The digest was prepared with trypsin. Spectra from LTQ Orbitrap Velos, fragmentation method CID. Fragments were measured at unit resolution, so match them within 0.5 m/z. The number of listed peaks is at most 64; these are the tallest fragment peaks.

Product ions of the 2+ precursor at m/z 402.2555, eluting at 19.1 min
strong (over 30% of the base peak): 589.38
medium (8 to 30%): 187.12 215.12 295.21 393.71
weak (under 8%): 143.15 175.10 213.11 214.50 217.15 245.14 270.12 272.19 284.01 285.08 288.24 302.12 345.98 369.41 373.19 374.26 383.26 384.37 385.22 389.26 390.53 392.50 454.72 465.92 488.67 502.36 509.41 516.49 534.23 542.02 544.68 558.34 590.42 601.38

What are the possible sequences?
1. TISITLR, probability 95%

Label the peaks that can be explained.
589.38: y5
187.12: a2
215.12: b2
295.21: y5^2+
590.42: y5 isotope
502.36: y4
270.12: y2-H2O
302.12: b3
389.26: y3

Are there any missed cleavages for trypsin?
None were missed.